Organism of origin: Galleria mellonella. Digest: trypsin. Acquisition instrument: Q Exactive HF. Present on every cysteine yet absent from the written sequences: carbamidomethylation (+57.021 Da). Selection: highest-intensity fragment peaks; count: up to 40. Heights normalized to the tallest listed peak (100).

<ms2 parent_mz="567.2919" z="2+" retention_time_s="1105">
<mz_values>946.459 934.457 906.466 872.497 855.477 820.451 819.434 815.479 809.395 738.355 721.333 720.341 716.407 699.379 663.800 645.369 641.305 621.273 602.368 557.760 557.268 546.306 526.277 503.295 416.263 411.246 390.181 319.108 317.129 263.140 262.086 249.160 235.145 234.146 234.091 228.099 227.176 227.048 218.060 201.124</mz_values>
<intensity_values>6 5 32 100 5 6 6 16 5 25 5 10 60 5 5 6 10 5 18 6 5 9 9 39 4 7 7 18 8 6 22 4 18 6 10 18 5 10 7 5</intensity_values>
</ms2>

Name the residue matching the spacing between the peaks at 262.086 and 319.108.
Peak-to-peak difference 57.022; matches glycine (G), residue mass 57.021.

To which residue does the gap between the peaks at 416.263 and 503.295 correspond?
Subtraction gives 87.032, which matches the residue mass of serine (S) (87.032).

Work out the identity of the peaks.
218.060 int CG, 234.091 a_2+, 262.086 b_2+, 317.129 int CGV, 319.108 b_3+, 416.263 y_3+, 503.295 y_4+, 602.368 y_5+, 699.379 y_6-NH3+, 716.407 y_6+, 815.479 y_7+, 855.477 y_8-NH3+, 872.497 y_8+

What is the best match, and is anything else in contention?
TCGVNVSQLR, probability 0.99

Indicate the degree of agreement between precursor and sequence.
Calculated m/z 567.2902 implies an error of +3.0 ppm.

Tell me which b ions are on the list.
b2 and b3.

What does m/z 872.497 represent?
At m/z 872.497: y_8+, corresponding to the last 8 residues (GVNVSQLR), charge 1+.